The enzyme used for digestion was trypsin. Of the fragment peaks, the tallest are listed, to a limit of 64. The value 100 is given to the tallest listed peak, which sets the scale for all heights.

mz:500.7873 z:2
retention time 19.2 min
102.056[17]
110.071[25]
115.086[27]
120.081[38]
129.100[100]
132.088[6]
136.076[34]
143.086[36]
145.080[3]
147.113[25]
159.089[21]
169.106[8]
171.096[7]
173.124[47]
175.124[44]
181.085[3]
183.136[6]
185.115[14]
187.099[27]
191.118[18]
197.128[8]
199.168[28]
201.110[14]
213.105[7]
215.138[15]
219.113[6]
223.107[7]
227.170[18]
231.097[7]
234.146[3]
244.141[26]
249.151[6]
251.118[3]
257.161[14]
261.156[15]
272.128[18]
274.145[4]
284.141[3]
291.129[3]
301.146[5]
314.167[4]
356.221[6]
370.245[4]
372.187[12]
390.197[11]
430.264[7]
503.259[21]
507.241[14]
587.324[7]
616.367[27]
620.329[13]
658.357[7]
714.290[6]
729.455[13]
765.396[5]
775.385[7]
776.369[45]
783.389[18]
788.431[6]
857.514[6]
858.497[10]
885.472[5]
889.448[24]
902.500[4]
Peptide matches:
#1 AAEILLENK (confidence 0.99)
Molecular formula: C44H77N11O15 | Calculated monoisotopic mass: 999.5601 Da | Precursor mass error: -0.0 ppm | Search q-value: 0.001 | Measured neutral mass: 999.560 Da | Residues whose order the peaks leave open: none
Identified fragments: 147.113 (y_1); 261.156 (y_2); 390.197 (y_3); 616.367 (y_5); 729.455 (y_6); 858.497 (y_7); 272.128 (b_3); 372.187 (y_3-H2O); 356.221 (y_6-H2O²⁺); 115.086 (a_2); 102.056 (imm. E)